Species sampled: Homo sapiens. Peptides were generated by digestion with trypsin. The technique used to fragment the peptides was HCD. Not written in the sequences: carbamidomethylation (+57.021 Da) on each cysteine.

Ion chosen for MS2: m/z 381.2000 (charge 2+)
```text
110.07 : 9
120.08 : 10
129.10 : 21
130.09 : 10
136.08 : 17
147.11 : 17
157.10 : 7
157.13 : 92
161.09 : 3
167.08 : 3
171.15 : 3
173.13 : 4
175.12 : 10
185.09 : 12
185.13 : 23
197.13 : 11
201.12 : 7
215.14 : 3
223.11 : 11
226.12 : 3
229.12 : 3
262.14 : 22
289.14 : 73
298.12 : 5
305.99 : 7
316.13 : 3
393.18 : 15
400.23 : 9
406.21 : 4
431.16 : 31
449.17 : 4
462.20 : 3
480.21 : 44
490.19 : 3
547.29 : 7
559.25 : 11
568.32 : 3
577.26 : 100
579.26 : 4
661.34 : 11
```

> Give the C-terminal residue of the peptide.
Lysine (K).

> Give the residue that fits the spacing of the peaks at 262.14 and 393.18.
The spacing comes out at 131.04. That corresponds to methionine (M), residue mass 131.04.

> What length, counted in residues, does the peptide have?
The peptide has 7 residues.

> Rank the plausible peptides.
ALPSMDK
Posterior probability: 90%
Other candidates: n/a

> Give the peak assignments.
y5 (577.26) | a2 (157.13) | y5 2+ (289.14) | y4 (480.21) | int PSMD (431.16) | b2 (185.13) | y2 (262.14) | y1-H2O (129.10) | y1 (147.11) | y3 (393.18) | int PS (185.09) | y5-H2O (559.25) | y1-NH3 (130.09) | int PS-CO (157.10) | int PSM-H2O (298.12) | int PS-H2O (167.08) | y4-H2O (462.20) | int PSM (316.13)

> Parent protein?
Synergin gamma (SYNRG, Q9UMZ2), residues 507 to 513.

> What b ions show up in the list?
b2.

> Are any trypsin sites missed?
No missed sites.